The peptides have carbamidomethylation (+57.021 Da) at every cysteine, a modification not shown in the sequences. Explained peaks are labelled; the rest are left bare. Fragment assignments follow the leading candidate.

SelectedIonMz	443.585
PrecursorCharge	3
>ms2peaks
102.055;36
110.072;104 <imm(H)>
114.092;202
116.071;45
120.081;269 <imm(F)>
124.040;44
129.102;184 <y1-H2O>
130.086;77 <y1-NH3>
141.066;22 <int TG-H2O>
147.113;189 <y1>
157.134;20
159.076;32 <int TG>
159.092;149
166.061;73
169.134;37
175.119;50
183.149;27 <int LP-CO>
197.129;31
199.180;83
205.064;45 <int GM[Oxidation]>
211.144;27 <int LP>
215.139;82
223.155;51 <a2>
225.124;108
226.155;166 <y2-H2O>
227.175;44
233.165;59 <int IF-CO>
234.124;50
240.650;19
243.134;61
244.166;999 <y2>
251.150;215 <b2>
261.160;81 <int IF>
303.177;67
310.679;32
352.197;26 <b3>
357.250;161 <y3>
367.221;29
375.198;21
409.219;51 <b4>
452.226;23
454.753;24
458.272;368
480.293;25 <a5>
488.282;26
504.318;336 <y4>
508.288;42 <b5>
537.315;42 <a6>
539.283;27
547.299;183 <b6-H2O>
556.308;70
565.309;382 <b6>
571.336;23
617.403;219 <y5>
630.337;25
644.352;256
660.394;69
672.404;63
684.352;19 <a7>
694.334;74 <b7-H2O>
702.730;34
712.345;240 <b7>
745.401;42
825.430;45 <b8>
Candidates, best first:
1. LHTGVGM[Oxidation]IFLPK [99%]
Modifications: oxidation on M7; Formula: C62H101N15O15S; Calculated mass: 1327.7322 Da

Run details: Material from Nicotiana benthamiana was analysed. Conditions of this sample: material: leaf; extract: streptavidin-enriched biotinylated proteins; treatment: biotin labelling; method: Q Exactive HF, top7; pooled peak list. Enzymatic digestion was performed using trypsin. Multiply charged fragments may be listed at their singly charged m/z, since the data were charge-deconvoluted.